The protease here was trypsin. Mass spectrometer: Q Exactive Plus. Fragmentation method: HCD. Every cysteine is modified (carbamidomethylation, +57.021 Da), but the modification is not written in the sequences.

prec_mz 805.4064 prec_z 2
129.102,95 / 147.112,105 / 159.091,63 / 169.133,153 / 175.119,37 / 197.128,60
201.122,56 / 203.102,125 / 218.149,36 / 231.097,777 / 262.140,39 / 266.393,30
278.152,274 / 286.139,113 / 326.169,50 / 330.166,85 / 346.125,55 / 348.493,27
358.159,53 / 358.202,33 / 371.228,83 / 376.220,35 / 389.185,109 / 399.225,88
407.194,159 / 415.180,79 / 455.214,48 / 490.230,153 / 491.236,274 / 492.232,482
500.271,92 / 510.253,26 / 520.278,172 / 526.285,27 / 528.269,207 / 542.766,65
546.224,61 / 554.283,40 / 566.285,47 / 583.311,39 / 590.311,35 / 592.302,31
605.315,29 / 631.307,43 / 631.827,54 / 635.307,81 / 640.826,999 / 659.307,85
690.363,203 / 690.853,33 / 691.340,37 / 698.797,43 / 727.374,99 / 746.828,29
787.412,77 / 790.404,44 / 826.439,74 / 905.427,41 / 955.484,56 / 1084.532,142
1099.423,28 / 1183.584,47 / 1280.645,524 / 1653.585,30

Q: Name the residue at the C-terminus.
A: Lysine, i.e. K.

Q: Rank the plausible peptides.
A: TEVPVEEVHVN[Deamidated]GTAK, 0.98

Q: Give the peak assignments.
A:
| m/z | ion |
|---|---|
| 129.102 | y1-H2O |
| 147.112 | y1 |
| 169.133 | int(VP-CO) |
| 197.128 | int(VP) |
| 201.122 | y2-NH3 |
| 203.102 | a2 |
| 218.149 | y2 |
| 231.097 | b2 |
| 326.169 | int(EVP) |
| 330.166 | b3 |
| 358.159 | int(VEE) |
| 376.220 | y4 |
| 455.214 | int(PVEE) |
| 526.285 | b5 |
| 542.766 | y10++ |
| 554.283 | int(PVEEV) |
| 590.311 | y6 |
| 592.302 | y11++ |
| 631.827 | y12-H2O++ |
| 640.826 | y12++ |
| 690.363 | y13++ |
| 691.340 | int(PVEEVH) |
| 727.374 | y7 |
| 826.439 | y8 |
| 955.484 | y9 |
| 1084.532 | y10 |
| 1183.584 | y11 |
| 1280.645 | y12 |

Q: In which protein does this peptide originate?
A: Caffeoyl-CoA O-methyltransferase (AXG93_3114s1110, A0A176W836), residues 8 to 22.

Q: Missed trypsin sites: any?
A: Missed sites: 0.